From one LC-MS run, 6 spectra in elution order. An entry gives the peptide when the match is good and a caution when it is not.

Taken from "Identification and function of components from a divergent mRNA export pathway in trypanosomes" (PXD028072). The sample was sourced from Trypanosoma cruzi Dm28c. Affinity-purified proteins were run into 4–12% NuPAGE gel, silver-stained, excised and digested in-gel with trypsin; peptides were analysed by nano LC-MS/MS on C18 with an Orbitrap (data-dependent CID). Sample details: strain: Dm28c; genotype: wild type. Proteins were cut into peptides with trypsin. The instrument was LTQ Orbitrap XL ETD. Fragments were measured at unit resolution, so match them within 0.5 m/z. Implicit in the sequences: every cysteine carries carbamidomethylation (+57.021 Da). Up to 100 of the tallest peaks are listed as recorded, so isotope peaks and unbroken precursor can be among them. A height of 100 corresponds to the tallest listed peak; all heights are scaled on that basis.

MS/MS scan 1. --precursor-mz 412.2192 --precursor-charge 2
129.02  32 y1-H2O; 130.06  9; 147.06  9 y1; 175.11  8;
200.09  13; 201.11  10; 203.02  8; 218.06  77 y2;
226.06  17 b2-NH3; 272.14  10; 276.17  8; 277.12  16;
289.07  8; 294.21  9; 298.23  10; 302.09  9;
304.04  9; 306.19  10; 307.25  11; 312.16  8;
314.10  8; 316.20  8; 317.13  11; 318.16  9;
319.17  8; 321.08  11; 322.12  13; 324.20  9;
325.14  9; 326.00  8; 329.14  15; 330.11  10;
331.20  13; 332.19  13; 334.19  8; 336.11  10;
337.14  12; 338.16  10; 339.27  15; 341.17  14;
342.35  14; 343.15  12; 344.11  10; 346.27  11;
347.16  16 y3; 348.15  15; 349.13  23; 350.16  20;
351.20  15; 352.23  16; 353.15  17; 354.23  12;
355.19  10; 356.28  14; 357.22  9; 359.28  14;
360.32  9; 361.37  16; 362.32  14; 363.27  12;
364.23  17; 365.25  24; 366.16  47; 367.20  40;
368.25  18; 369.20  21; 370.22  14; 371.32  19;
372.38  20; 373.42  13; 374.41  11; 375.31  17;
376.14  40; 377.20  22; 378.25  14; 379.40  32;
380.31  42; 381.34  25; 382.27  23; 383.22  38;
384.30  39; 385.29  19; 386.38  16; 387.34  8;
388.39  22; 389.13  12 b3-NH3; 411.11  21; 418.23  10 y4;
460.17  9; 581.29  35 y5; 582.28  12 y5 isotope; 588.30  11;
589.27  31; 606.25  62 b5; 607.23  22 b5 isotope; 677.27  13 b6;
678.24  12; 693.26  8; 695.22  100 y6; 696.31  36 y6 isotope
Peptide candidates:
  KNYAEAK	0.95
Modified residues: none
Formula: C36H58N10O12
Matched intensity: 25%
Order not fixed by the main ion series: none

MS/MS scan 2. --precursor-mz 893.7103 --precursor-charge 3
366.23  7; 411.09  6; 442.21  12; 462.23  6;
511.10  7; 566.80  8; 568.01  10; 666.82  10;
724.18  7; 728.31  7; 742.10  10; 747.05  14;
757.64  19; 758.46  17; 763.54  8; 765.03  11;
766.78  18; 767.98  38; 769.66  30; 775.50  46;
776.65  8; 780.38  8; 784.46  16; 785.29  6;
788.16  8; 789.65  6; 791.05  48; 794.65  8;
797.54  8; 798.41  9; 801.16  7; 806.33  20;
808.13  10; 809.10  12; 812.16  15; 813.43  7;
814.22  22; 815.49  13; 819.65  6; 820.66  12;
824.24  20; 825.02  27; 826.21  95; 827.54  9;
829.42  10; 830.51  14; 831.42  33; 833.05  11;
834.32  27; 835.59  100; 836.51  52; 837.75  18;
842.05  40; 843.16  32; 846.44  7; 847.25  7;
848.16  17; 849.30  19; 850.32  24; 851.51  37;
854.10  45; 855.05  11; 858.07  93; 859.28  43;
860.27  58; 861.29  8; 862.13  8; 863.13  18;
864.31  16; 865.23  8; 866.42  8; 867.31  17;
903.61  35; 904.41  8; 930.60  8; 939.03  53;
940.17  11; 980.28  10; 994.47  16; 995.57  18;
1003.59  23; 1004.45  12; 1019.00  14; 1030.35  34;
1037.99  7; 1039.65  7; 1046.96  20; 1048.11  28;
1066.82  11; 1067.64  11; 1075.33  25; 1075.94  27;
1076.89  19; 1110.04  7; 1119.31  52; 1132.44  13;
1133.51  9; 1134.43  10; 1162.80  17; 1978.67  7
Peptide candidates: unknown

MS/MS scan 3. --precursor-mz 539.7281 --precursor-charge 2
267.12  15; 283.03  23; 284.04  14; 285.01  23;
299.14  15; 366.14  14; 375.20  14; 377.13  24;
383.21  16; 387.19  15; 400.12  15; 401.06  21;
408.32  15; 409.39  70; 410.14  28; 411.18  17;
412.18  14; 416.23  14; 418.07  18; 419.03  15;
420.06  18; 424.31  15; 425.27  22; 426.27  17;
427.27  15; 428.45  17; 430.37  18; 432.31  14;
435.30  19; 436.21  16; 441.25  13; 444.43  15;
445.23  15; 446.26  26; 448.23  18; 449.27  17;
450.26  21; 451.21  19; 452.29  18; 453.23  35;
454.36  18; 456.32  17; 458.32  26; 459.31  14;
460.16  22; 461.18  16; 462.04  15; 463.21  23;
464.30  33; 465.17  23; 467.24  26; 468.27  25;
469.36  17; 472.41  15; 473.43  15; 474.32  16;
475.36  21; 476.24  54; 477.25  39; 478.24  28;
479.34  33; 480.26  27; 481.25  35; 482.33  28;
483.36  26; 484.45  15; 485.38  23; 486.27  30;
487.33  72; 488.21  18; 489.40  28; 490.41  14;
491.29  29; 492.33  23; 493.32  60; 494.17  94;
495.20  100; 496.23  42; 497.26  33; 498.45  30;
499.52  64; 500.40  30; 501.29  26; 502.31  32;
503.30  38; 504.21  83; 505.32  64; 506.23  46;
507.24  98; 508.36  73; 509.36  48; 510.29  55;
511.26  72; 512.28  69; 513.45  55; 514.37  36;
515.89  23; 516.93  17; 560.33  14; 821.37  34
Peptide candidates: unassigned

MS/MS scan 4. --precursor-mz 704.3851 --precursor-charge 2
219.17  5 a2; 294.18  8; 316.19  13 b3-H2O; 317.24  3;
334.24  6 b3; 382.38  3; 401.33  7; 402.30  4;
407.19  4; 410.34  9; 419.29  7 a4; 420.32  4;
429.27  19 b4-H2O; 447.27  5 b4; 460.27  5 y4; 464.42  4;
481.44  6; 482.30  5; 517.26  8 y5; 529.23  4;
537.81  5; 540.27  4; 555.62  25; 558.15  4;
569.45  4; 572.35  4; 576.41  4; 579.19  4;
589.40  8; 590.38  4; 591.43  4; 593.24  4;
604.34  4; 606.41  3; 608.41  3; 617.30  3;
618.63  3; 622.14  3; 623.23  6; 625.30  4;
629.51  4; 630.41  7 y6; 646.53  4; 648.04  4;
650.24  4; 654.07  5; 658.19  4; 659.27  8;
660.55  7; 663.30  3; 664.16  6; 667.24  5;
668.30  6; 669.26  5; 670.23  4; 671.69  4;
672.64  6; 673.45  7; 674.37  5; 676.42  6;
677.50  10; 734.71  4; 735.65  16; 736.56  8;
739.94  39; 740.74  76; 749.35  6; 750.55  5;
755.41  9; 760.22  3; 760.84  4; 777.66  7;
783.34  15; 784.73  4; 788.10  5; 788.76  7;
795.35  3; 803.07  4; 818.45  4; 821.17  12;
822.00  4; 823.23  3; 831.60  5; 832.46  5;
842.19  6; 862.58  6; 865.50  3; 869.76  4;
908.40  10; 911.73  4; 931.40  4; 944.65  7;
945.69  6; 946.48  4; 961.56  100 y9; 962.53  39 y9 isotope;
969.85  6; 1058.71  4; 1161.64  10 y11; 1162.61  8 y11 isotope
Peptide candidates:
  VFSIPSFLGLGDR	0.75

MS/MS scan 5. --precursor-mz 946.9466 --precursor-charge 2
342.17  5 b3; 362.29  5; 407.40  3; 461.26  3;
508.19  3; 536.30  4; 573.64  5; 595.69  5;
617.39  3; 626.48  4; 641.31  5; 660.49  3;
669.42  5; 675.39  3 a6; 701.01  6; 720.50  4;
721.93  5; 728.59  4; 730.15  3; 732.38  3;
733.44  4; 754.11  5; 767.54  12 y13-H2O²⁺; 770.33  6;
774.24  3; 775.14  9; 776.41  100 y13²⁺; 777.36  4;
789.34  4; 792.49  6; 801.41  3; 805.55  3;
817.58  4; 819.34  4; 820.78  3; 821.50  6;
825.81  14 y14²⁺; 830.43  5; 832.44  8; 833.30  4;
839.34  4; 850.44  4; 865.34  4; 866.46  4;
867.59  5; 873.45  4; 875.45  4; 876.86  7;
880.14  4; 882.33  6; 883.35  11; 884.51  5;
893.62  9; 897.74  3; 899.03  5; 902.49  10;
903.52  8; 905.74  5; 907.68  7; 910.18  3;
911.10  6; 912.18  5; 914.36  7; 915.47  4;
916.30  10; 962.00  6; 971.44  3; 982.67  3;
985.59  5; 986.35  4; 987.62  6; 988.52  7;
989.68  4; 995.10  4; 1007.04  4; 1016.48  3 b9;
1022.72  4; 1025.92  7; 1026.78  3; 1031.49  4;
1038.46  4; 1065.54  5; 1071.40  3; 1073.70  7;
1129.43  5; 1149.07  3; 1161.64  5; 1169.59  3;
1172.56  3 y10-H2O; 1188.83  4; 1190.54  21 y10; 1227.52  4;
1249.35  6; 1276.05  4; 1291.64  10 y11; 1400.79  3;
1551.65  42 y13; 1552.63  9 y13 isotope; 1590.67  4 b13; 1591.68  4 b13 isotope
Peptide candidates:
  (+42.01)-SLVPYTPSEWCDIGAR	0.75

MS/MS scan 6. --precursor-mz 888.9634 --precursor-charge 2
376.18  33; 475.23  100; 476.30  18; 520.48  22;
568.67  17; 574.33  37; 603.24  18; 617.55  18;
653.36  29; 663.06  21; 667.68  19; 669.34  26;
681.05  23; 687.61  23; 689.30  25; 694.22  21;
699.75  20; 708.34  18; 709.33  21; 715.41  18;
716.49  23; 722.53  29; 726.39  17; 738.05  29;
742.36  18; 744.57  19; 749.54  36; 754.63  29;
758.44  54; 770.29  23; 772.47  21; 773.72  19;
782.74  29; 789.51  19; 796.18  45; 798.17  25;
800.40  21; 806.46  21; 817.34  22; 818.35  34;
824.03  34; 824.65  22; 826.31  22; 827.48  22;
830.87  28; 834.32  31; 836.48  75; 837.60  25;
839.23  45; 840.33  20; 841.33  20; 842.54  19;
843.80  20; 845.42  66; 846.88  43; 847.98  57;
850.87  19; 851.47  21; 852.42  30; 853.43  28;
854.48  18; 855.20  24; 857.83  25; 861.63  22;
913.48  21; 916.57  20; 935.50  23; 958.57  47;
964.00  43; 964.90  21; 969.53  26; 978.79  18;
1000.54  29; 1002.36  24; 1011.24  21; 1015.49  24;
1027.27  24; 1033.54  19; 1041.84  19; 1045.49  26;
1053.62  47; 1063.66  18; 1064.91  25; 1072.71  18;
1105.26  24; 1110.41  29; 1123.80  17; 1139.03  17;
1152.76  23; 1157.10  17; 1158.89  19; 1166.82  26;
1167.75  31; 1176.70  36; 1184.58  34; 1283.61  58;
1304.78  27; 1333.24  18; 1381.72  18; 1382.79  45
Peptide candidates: none found